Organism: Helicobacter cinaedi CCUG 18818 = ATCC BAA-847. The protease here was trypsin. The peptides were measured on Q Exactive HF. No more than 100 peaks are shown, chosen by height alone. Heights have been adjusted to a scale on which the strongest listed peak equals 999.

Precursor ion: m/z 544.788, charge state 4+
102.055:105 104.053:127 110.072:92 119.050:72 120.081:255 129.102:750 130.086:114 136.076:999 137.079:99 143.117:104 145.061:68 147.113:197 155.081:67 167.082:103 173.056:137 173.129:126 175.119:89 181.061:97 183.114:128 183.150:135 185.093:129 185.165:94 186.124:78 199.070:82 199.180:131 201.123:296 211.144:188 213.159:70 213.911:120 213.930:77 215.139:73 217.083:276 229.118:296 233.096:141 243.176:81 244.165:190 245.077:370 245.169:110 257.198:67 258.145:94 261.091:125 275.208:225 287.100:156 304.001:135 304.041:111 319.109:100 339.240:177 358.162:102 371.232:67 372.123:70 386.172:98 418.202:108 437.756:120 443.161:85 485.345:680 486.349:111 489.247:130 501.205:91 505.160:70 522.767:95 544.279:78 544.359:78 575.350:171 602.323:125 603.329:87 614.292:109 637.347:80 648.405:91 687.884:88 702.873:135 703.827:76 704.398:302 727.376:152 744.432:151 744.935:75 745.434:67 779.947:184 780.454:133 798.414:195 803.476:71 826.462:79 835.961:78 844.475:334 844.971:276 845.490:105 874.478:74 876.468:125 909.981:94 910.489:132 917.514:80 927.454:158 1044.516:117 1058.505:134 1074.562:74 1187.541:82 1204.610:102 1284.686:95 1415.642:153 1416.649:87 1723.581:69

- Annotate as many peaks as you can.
  102.055 (imm. E); 104.053 (imm. M); 129.102 (y1-H2O); 130.086 (y1-NH3); 136.076 (imm. Y); 137.079 (imm. Y M+1); 147.113 (y1); 201.123 (a2); 229.118 (b2); 243.176 (y4^2); 257.198 (y2-H2O); 275.208 (y2); 339.240 (int. PLK); 358.162 (b3); 485.345 (y4); 486.349 (y4 M+1); 501.205 (int. RNDD); 505.160 (int. DEME); 648.405 (y5); 687.884 (y11^2); 744.432 (y12^2); 744.935 (y12^2 M+1); 745.434 (y12^2 M+2); 779.947 (y13^2); 780.454 (y13^2 M+1); 835.961 (y14-NH3^2); 844.475 (y14^2); 844.971 (y14^2 M+1); 909.981 (y15^2); 910.489 (y15^2 M+1); 1415.642 (b12); 1416.649 (b12 M+1)

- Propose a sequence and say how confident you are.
  IDEMEALIRNDDIYPLKK
Reliability: very high, 99%

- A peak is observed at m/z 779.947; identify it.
  The peak at m/z 779.947 is y13^2: the last 13 residues (ALIRNDDIYPLKK), charge 2+.